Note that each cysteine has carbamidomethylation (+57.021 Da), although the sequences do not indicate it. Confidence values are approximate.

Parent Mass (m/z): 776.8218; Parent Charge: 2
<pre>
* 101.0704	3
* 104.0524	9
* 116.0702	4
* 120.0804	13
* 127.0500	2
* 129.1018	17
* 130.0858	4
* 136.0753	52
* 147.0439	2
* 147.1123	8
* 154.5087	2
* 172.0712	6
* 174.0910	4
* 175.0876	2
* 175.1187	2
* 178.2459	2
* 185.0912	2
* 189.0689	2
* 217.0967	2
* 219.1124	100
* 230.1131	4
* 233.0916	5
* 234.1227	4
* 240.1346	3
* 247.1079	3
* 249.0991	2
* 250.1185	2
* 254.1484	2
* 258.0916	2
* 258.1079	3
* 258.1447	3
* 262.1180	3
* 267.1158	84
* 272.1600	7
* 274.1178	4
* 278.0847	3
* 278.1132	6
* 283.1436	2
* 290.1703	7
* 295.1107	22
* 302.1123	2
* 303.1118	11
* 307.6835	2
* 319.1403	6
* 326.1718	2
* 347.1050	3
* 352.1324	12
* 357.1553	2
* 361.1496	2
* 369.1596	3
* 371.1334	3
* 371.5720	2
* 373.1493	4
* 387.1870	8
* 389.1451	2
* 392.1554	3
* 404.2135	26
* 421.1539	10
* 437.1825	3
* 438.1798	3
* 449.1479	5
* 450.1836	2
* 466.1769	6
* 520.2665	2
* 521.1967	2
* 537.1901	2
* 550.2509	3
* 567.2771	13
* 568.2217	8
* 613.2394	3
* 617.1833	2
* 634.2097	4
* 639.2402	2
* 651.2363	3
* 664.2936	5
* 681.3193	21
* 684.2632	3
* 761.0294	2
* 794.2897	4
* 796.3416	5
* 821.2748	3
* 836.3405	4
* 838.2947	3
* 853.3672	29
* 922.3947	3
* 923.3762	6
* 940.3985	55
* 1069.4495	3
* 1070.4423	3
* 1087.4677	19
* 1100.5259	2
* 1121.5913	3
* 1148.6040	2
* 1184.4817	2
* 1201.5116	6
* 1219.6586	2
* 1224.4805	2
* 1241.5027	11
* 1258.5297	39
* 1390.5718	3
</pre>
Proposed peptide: YMGNFSGDNYNE[Methyl]K
ID confidence: high
Formula: C67H93N17O24S; Theoretical neutral mass: 1551.6300 Da; Matched intensity: 69%; Backbone bonds with an ion: 11 of 12; Measured neutral mass: 1551.629 Da; Order not fixed by the main ion series: Y1-M2
Explained peaks:
imm(M)	104.0524
imm(F)	120.0804
y1-H2O	129.1018
y1-NH3	130.0858
imm(Y)	136.0753
y1	147.1123
GN internal	172.0712
MG internal	189.0689
NE[Methyl]-CO internal	230.1131
NF-CO internal	234.1227
NY-CO internal	250.1185
NE[Methyl] internal	258.1079
NF internal	262.1180
a2	267.1158
y2-H2O	272.1600
NY internal	278.1132
y2	290.1703
b2	295.1107
MGN internal	303.1118
GNF internal	319.1403
b3	352.1324
y3-NH3	387.1870
NYN internal	392.1554
y3	404.2135
a4	438.1798
b4-NH3	449.1479
MGNF internal	450.1836
b4	466.1769
y4-NH3	550.2509
y4	567.2771
b5	613.2394
y5-NH3	664.2936
y5	681.3193
y6	796.3416
y7-NH3	836.3405
y7	853.3672
y8-H2O	922.3947
y8-NH3	923.3762
y8	940.3985
y9-H2O	1069.4495
y9-NH3	1070.4423
y9	1087.4677
y10-NH3	1184.4817
y10	1201.5116
y11-NH3	1241.5027
y11	1258.5297

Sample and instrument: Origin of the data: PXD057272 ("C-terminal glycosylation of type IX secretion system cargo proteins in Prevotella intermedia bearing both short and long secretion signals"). Sampled organism(s): Prevotella intermedia ATCC 25611 = DSM 20706. Experimental condition: strain: ATCC 25611; medium: brain-heart infusion and tryptic soy broth with hemin, vitamin K and cysteine; time: 24 h growth. Proteins were subjected to digestion with trypsin. The spectra were recorded on Orbitrap Fusion Lumos.